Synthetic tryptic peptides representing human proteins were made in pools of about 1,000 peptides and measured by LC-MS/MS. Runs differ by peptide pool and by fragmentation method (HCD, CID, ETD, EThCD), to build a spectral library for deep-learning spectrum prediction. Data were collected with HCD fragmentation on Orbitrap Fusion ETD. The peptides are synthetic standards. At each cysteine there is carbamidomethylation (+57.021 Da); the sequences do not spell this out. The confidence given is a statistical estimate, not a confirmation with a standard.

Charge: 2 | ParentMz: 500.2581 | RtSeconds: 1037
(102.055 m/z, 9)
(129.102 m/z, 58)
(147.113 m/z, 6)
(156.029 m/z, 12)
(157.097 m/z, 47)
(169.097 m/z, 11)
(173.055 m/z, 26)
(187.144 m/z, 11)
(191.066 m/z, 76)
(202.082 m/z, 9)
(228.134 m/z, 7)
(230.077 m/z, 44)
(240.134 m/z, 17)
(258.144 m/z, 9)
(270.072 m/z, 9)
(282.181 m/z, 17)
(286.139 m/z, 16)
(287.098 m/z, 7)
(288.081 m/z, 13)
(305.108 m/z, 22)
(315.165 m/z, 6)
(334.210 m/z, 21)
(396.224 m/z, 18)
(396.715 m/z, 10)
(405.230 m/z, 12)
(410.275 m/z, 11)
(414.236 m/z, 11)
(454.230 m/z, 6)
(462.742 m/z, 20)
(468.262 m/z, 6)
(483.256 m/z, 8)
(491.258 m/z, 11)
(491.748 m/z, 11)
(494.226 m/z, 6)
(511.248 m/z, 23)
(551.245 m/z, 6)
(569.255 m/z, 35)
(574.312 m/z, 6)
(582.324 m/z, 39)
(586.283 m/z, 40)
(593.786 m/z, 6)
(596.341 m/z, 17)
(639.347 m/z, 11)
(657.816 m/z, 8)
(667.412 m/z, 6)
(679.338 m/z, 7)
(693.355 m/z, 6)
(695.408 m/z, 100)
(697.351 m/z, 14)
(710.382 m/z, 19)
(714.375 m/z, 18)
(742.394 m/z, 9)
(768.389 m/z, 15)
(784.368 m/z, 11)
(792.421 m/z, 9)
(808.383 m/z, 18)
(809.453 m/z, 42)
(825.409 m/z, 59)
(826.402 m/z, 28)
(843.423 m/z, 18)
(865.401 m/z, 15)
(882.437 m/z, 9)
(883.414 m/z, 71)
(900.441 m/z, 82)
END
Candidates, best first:
* VGEKPALNDG	very high
PTMs: none
Chemical formula: C42H70N12O16
Precursor mass error: -1.6 ppm
Intensity explained: 81%
Backbone bonds with an ion: 8 of 9
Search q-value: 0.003
Precursor neutral mass: 998.502 Da
Peptide ends: one end was not made by the enzyme
Residues the ladder does not order: P5-A6
Matched peaks:
- immonium E, 102.055
- a2, 129.102
- b2, 157.097
- int(PA), 169.097
- y2-H2O, 173.055
- y2, 191.066
- int(ND-CO), 202.082
- int(LN), 228.134
- int(ND), 230.077
- a3, 258.144
- int(PAL), 282.181
- b3, 286.139
- y3-H2O, 287.098
- y3-NH3, 288.081
- y3, 305.108
- int(GEK), 315.165
- b4-H2O, 396.224
- b8-NH3^2+, 396.715
- b8^2+, 405.230
- int(KPAL), 410.275
- b4, 414.236
- b9-NH3^2+, 454.230
- b9^2+, 462.742
- precursor-H2O^2+, 491.258
- precursor-NH3^2+, 491.748
- int(PALND), 511.248
- y6-NH3, 569.255
- b6, 582.324
- y6, 586.283
- a7, 667.412
- b7, 695.408
- y7-NH3, 697.351
- y7, 714.375
- b8-NH3, 792.421
- b8, 809.453
- y8-H2O, 825.409
- y8-H2O isotope, 826.402
- y8, 843.423
- y9-H2O, 882.437
- y9-NH3, 883.414
- y9, 900.441